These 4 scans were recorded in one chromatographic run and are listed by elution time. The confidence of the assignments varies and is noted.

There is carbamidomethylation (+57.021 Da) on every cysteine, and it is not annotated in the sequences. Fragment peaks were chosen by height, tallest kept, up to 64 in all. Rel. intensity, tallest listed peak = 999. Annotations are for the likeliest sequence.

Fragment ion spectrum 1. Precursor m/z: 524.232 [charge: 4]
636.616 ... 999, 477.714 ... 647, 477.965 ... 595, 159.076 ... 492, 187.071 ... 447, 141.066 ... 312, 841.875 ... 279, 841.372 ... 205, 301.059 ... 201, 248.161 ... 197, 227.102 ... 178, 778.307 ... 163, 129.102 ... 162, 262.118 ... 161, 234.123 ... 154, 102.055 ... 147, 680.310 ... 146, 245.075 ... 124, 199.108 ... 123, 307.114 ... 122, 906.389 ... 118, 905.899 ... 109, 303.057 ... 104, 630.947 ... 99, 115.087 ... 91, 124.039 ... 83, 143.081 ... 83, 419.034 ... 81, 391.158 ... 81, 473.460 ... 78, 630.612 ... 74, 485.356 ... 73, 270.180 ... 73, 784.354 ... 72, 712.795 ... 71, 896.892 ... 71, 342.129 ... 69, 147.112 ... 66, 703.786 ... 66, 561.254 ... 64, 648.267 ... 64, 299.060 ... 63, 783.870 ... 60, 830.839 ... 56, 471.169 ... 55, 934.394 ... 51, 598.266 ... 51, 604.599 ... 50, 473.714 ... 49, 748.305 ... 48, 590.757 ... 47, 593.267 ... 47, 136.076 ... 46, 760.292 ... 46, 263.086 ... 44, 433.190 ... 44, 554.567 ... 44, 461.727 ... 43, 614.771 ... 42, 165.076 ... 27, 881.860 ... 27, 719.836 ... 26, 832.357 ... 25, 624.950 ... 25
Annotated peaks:
* 636.616 = y16+++
* 477.714 = y16++++
* 477.965 = y16++++ isotope
* 159.076 = a2
* 187.071 = b2
* 841.875 = y14++ isotope
* 841.372 = y14++
* 248.161 = y2
* 129.102 = y1-H2O
* 102.055 = imm E
* 680.310 = y6
* 905.899 = y15++
* 896.892 = y15-H2O++
* 342.129 = int. PEN(+0.98)
* 147.112 = y1
* 561.254 = y14+++
* 783.870 = y13++
* 471.169 = int. EPEN(+0.98)
* 461.727 = y8++
* 832.357 = y14-H2O++
Sequence: GEPEN(+0.98)EEKEENKSSEETK
Match probability: 0.60
Next best: GEPENEEKEEN(+0.98)KSSEETK - 0.35
The doubt is over which residue is modified.

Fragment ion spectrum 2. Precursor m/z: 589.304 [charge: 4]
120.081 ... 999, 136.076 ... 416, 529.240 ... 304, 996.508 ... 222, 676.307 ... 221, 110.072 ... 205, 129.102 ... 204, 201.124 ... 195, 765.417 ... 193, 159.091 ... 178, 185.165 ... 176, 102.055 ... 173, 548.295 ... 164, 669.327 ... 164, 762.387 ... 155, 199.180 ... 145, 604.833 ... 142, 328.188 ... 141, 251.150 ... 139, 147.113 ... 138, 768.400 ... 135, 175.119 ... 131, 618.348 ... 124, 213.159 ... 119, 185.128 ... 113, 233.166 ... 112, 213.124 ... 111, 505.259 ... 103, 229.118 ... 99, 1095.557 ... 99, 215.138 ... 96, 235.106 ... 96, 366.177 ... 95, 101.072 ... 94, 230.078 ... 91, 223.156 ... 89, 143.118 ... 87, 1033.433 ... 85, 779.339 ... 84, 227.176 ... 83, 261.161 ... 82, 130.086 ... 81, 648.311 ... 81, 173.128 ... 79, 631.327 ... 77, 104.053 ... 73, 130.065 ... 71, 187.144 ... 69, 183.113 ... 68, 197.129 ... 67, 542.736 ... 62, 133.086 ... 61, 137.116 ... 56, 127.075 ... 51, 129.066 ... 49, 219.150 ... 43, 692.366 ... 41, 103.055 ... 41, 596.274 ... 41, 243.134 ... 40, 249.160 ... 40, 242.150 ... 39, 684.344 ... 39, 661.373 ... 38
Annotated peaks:
* 120.081 = imm F
* 136.076 = imm Y
* 529.240 = b4
* 996.508 = y8
* 676.307 = b5
* 110.072 = imm H
* 129.102 = y1-H2O
* 201.124 = int. ID-CO
* 185.165 = int. IV-CO
* 102.055 = imm E
* 548.295 = y9++
* 669.327 = y5
* 199.180 = int. II-CO
* 604.833 = y10++
* 328.188 = int. IVD
* 251.150 = b2
* 147.113 = y1
* 768.400 = y6
* 213.159 = int. IV
* 229.118 = int. ID
* 366.177 = b3
* 101.072 = imm Q
* 230.078 = int. NN(+0.98)
* 223.156 = a2
* 1033.433 = b8
* 227.176 = int. II
* 130.086 = y1-NH3
* 648.311 = a5
* 242.150 = int. QI
* 661.373 = y11++
Sequence: HIDYFNN(+0.98)QIIVDLVEQQHK
Match probability: 0.40
Next best: HIDYFNNQ(+0.98)IIVDLVEQQHK - 0.30; HIDYFN(+0.98)NQIIVDLVEQQHK - 0.25
The doubt is over which residue is modified.

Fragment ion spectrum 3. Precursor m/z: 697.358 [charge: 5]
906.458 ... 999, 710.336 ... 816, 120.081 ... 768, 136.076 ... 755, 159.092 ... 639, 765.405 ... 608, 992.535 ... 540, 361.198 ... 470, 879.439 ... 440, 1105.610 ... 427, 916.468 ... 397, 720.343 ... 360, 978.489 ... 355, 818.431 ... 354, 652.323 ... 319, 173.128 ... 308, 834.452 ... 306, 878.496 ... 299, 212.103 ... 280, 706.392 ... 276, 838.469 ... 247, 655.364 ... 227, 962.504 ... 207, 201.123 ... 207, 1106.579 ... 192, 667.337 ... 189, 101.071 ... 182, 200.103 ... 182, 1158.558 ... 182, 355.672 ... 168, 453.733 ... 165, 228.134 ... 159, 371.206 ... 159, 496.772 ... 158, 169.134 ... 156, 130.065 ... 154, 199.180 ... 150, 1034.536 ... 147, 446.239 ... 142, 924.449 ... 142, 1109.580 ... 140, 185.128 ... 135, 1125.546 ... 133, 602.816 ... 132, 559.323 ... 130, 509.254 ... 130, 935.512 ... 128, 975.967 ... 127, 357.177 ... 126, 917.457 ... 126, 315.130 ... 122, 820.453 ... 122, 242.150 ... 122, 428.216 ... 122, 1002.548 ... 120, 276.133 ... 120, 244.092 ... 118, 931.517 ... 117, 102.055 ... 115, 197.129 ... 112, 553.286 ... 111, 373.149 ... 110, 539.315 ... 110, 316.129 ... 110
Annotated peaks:
* 906.458 = y7
* 710.336 = y5
* 136.076 = imm Y
* 159.092 = imm W
* 765.405 = b7
* 992.535 = b10
* 361.198 = y2
* 1105.610 = b11
* 652.323 = b6
* 878.496 = b8
* 212.103 = int. PN
* 667.337 = y11++
* 101.071 = imm Q
* 200.103 = int. QA
* 355.672 = y5++
* 453.733 = y7++
* 228.134 = int. LGG
* 496.772 = b10++
* 169.134 = int. PV-CO
* 185.128 = int. AL
* 602.816 = y10++
* 509.254 = y8-NH3++
* 935.512 = b9
* 975.967 = y16++
* 357.177 = int. IQD
* 315.130 = int. QDA
* 242.150 = int. IQ
* 428.216 = int. IQDA
* 244.092 = int. QD
* 102.055 = imm E
* 197.129 = int. PV
* 553.286 = y9++
* 373.149 = int. GWE
* 316.129 = int. WE
Sequence: LMHQAALLGGLIQDAPNYGWEVAQPVPHDWR
Match probability: 0.90

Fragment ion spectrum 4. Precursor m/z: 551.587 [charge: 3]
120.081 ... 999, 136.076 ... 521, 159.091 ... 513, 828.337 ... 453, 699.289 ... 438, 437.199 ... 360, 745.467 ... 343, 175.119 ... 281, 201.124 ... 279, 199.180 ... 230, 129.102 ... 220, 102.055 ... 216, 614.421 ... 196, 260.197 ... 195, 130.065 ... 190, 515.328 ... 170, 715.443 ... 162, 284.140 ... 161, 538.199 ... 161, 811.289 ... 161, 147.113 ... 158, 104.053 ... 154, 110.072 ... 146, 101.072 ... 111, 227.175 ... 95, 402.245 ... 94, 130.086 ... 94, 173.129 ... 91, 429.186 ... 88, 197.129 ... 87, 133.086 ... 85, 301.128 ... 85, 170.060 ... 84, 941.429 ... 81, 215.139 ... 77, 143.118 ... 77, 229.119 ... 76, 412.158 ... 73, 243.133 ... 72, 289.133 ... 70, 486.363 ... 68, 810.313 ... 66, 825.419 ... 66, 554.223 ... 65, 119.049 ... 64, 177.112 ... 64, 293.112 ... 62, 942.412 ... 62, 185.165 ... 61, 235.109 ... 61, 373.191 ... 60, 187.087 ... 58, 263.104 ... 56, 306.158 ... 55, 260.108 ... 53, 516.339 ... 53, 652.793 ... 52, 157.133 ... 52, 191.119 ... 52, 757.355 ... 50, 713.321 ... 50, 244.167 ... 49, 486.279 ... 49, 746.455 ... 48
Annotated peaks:
* 120.081 = imm F
* 159.091 = imm W
* 828.337 = y6
* 699.289 = y5
* 437.199 = y3
* 175.119 = y1
* 102.055 = imm E
* 104.053 = imm M
* 101.072 = imm Q
* 429.186 = b3
* 301.128 = b2
* 941.429 = y7
* 412.158 = b3-NH3
* 289.133 = y2-NH3
* 810.313 = y6-H2O
* 306.158 = y2
Sequence: WNQPWLEFDMMR
Match probability: 0.99
Apparently also in the isolation window: FM(+15.99)QDASDVMQLLLK (3+, m/z 552.28): y1 147.113, y2 260.197, y4 486.363, b4 538.199, y5 614.421, y6 745.467, b7 811.289

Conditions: Species of origin: Homo sapiens. The sample: material: prostate tissue, FFPE radical prostatectomy; extract: whole cell protein extract, FASP digest; method: super-SILAC spike-in, SAX fractionation, Q Exactive. The digesting enzyme was trypsin. Fragmentation used: HCD.